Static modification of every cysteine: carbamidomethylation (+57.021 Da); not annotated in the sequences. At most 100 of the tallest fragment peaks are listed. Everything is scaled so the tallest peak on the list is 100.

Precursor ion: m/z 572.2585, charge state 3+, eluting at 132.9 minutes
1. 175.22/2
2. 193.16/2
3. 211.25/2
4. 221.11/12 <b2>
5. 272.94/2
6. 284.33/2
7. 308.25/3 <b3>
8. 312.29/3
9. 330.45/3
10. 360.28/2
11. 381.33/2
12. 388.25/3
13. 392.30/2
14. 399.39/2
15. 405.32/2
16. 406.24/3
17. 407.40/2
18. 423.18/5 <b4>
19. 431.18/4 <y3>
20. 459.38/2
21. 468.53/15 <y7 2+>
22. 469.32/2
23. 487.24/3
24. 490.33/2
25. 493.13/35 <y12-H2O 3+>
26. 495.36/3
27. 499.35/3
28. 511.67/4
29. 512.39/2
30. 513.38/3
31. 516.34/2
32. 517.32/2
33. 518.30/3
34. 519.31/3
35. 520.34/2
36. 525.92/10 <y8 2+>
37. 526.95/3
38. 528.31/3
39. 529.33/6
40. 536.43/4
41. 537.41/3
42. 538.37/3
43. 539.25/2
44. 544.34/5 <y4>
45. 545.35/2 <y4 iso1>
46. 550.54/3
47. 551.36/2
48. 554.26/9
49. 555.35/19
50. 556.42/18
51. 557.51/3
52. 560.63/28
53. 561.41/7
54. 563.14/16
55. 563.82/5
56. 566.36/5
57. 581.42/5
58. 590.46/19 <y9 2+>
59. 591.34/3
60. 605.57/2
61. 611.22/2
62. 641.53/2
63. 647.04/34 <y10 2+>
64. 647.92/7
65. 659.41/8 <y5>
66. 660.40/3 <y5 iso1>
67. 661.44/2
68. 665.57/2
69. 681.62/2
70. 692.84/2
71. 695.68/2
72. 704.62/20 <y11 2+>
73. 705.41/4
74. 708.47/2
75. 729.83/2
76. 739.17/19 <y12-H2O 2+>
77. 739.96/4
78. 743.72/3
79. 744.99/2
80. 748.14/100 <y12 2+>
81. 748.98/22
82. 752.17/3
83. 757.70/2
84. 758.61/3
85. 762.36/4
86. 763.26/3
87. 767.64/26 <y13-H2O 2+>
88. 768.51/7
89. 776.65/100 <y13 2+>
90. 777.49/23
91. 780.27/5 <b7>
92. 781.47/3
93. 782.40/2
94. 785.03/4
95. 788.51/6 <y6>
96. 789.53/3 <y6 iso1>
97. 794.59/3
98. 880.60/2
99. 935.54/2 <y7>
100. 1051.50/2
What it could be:
  YGSDLEDFEDLFHK (very high, 99%)
PTMs: none; Theoretical neutral mass: 1713.7522 Da; Precursor mass error: +0.8 ppm; Explained intensity: 56%; Organism: Magallana gigas; Precursor neutral mass: 1713.754 Da; Stretches of unproven order: F12-K14

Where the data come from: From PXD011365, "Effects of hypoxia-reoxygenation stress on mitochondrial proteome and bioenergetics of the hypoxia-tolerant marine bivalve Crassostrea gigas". The analysed material came from Magallana gigas. Sample details: material: gill mitochondria; extract: phosphoprotein-enriched mitochondrial proteins. The proteins had been digested by trypsin. The spectra were recorded with CID fragmentation. Fragment tolerance: 0.5 m/z.